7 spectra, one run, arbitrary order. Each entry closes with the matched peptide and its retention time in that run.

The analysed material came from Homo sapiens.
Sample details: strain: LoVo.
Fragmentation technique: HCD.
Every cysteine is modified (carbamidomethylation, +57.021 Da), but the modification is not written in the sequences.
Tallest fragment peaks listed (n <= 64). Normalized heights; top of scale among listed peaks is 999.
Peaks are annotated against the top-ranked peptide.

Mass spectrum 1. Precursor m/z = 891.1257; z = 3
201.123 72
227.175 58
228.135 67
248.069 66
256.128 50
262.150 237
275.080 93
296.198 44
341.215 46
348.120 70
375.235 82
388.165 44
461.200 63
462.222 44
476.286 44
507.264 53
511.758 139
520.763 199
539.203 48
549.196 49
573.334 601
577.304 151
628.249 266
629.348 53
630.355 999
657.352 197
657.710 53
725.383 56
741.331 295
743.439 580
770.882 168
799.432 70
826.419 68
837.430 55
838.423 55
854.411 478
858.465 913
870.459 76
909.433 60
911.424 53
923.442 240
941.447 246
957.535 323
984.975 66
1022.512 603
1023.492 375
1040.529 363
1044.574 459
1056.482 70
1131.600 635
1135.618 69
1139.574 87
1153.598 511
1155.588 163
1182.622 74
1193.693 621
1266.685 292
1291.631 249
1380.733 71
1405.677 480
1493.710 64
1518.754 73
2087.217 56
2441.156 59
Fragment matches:
int LS	201.12
int LL	227.18
int LN	228.14
b2	248.07
int GPT	256.13
y2	262.15
int NC	275.08
int LLN	341.22
y3	375.24
int LNC	388.17
b9-H2O(2+)	462.22
y4	476.29
b10-H2O(2+)	511.76
b10(2+)	520.76
b5-H2O	539.20
y5	573.33
b11(2+)	577.30
b6	628.25
y6	630.36
b7	741.33
y7	743.44
b14(2+)	770.88
a8	826.42
b8	854.41
y8	858.47
b9-H2O	923.44
b9	941.45
y9	957.54
b10-H2O	1022.51
b10	1040.53
y10	1044.57
y11	1131.60
b11	1153.60
b12	1266.69
y12	1291.63
b13	1380.73
y13	1405.68
y14	1518.75
First choice: SCATHALLSVLLNCSSVDLGPTLSR
P(correct): 0.99
Elution time: 216.2 minutes

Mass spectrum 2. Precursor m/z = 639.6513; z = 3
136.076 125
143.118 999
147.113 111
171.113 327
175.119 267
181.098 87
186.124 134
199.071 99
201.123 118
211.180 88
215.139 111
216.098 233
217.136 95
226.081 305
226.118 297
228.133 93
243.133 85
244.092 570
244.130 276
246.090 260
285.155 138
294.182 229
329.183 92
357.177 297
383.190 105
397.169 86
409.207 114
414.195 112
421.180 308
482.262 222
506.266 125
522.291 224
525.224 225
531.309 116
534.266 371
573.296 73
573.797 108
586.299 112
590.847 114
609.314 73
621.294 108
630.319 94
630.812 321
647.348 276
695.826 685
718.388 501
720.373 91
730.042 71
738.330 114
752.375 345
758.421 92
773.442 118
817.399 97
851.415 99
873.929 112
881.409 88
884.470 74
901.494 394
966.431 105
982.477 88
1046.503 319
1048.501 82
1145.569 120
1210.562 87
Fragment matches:
a2	143.12
b2	171.11
b3	285.16
y2	294.18
int LNE	357.18
b4-NH3	397.17
y3	409.21
b4	414.20
y4	522.29
int VCQH	525.22
y9(2+)	573.30
y10(2+)	630.32
y11(2+)	695.83
y12(2+)	752.38
y6	758.42
y14(2+)	873.93
y8	1046.50
y9	1145.57
First choice: GLNELMNVCQHVLDKF
P(correct): 0.99
Elution time: 187.6 minutes

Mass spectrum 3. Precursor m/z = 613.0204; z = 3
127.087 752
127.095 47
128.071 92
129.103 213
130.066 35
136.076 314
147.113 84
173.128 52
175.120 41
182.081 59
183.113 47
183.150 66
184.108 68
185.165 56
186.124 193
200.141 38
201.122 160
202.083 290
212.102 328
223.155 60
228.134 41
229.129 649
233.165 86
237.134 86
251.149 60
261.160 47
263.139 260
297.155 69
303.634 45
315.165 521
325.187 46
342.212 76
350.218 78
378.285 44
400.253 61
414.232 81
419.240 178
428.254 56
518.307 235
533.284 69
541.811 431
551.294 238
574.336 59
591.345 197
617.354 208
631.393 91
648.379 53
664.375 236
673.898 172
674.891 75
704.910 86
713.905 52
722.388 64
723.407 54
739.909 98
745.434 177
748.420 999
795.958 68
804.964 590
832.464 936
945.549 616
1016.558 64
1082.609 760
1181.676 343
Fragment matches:
int IS-CO	173.13
int IS-H2O	183.11
int NI-CO	200.14
int IS	201.12
int SN	202.08
b2-NH3	212.10
int HI-CO	223.16
int NI	228.13
b2	229.13
int VH	237.13
int HI	251.15
y2	263.14
int ISN-H2O	297.16
int ISN	315.17
b3-NH3	325.19
b3	342.21
int IVH	350.22
int SNIV	414.23
y3	419.24
y4	518.31
y9(2+)	541.81
y10(2+)	591.35
y5	631.39
y12(2+)	704.91
y13-NH3(2+)	739.91
y6	745.43
y13(2+)	748.42
y14-H2O(2+)	795.96
y14(2+)	804.96
y7	832.46
y8	945.55
y9	1082.61
y10	1181.68
First choice: (carb)-GKISNIVHISNLVRPF
P(correct): 0.95
Elution time: 171.4 minutes

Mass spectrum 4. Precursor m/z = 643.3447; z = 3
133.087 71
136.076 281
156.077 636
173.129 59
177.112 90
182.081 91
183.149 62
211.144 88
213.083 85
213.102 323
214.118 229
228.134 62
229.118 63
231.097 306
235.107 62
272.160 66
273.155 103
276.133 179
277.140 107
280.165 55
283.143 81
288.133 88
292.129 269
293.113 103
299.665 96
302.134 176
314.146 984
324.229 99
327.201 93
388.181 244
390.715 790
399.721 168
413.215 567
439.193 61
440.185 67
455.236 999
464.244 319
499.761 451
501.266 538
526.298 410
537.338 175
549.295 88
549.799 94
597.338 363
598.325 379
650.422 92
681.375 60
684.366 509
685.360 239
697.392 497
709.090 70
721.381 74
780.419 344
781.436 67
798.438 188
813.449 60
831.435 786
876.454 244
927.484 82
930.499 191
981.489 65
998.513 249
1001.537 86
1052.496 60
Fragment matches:
y1	156.08
int LP-CO	183.15
int LP	211.14
y2	213.10
int DL	229.12
int TE	231.10
int FS	235.11
int SAL	272.16
b2	273.16
b5(2+)	299.67
int TEA	302.13
y3	314.15
b3	388.18
b7-H2O(2+)	390.72
b7(2+)	399.72
y4	413.22
b8-H2O(2+)	455.24
b8(2+)	464.24
b9(2+)	499.76
b4	501.27
y5	526.30
b10(2+)	549.30
b10(2+) M+1	549.80
y6	597.34
b5	598.33
y7	684.37
b6	697.39
b7-H2O	780.42
b7	798.44
y8	831.44
b8	927.48
y9	930.50
b9-NH3	981.49
b9	998.51
y10	1001.54
First choice: (carb)-TKDLPVTEAVFSALVTGH
P(correct): 0.99
Elution time: 221.4 minutes

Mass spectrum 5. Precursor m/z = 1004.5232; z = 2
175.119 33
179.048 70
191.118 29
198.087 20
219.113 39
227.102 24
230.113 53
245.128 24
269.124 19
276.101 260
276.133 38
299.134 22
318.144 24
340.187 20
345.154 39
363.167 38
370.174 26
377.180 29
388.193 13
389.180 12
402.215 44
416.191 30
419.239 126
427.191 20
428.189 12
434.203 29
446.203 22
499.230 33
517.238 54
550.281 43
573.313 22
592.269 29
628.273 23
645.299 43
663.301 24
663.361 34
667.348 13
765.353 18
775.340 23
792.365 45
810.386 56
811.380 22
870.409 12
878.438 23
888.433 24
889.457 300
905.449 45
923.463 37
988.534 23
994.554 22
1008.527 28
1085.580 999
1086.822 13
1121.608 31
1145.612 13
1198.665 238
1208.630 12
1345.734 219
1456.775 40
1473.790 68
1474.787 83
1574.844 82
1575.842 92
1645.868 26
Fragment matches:
y1	175.12
a2	191.12
b2	219.11
int PE	227.10
int TQ	230.11
int PF	245.13
b3	276.13
int PEL	340.19
b4-H2O	345.15
b4	363.17
int TQF	377.18
y3-NH3	402.22
b5-H2O	416.19
y3	419.24
b5	434.20
b6-H2O	517.24
y4	550.28
b7-H2O	645.30
b7	663.30
y5	663.36
int PVPELM	667.35
b8-H2O	792.37
b8	810.39
y7	889.46
b9-H2O	905.45
b9	923.46
y8	988.53
y9	1085.58
y10	1198.67
y11	1345.73
y12-NH3	1456.78
y12	1473.79
y12 M+1	1474.79
y13	1574.84
y13 M+1	1575.84
y14	1645.87
First choice: AFGSATQFLPVPELMPFR
P(correct): 0.99
Elution time: 221.9 minutes

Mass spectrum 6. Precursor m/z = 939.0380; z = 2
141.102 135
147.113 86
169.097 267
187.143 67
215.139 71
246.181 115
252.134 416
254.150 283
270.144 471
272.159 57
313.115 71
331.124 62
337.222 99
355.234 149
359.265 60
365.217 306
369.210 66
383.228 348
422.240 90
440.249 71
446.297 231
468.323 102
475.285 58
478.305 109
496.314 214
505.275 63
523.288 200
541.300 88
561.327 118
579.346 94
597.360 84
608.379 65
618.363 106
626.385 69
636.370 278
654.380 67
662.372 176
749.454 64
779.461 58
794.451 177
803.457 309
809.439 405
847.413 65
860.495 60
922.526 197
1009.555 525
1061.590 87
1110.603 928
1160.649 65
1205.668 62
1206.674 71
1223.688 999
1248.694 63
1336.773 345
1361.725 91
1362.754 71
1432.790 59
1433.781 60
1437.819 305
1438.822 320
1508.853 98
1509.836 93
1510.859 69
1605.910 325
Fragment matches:
int PA-CO	141.10
y1	147.11
int PA	169.10
int TL-CO	187.14
int TL	215.14
y2	246.18
int PAT-H2O	252.13
b3-H2O	254.15
int PAT	270.14
b3	272.16
y3	359.27
b4	369.21
int TLPA	383.23
b5-H2O	422.24
b5	440.25
y4	446.30
int PATIL	496.31
b6-H2O	523.29
b6	541.30
y5	561.33
int PATILT	597.36
a7	626.39
b7-H2O	636.37
b7	654.38
y6	662.37
b8-H2O	749.45
y15-H2O(2+)	794.45
y15(2+)	803.46
y7	809.44
y8	922.53
y9	1009.56
y10	1110.60
y11-H2O	1205.67
y11-H2O M+1	1206.67
y11	1223.69
y12	1336.77
y13	1437.82
y13 M+1	1438.82
y14	1508.85
y15	1605.91
First choice: GTLPATILTSLFTDSLVK
P(correct): 0.99
Elution time: 225.6 minutes

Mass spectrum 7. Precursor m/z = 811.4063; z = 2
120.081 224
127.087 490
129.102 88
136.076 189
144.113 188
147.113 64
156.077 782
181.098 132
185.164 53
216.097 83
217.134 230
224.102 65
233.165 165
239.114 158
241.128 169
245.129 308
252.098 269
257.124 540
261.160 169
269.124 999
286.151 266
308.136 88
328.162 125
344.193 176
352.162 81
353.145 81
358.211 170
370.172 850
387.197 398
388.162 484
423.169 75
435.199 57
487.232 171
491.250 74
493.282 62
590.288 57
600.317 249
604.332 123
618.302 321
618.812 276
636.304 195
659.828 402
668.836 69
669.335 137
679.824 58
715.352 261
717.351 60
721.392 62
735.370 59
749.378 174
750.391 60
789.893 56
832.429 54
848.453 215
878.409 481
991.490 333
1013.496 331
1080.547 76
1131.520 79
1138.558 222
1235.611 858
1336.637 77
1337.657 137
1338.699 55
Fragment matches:
imm F	120.08
imm Y	136.08
a1	144.11
y1	156.08
int NT	216.10
int PF-CO	217.13
int FL-CO	233.17
y2-H2O	239.11
int PF	245.13
y2	257.12
int FL	261.16
b2-NH3	269.12
b2	286.15
int PFL	358.21
b3-NH3	370.17
b3	387.20
y3	388.16
y4	487.23
int YDLV	491.25
y5	600.32
int PFLYD	636.30
y11-H2O(2+)	659.83
y11(2+)	668.84
y7	878.41
y8	991.49
y9	1138.56
y10	1235.61
First choice: (carb)-KNTPFLYDLVMTH
P(correct): 0.98
Elution time: 191.0 minutes